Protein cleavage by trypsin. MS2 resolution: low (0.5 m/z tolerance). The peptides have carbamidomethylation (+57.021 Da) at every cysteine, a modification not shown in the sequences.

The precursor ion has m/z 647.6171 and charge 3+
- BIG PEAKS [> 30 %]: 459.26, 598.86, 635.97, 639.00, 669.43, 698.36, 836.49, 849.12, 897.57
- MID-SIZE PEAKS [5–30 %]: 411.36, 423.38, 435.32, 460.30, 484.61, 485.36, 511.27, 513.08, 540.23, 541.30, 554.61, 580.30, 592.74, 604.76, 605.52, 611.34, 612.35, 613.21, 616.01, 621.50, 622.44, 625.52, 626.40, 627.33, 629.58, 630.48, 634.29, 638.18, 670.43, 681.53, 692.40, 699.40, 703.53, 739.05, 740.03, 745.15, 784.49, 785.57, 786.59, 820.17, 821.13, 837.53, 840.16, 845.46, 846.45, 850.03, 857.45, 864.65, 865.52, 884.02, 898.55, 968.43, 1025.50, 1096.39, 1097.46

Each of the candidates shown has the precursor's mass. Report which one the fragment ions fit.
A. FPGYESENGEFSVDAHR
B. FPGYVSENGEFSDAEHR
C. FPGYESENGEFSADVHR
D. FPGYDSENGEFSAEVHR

D (FPGYDSENGEFSAEVHR). Totals of matched b and y ions: 7 for A, 6 for B, 8 for C and 15 for D.

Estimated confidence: high, 99%
Explained peaks: 411.36 y3, 423.38 y7^2, 540.23 y4, 541.30 y4 M+1, 580.30 b5, 598.86 y16^3, 611.34 y5, 612.35 y5 M+1, 622.44 b11^2, 681.53 y12^2, 698.36 y6, 699.40 y6 M+1, 739.05 y13^2, 845.46 y7, 849.12 y15^2, 884.02 b16^2, 897.57 y16^2, 1096.39 b10, 1097.46 b10 M+1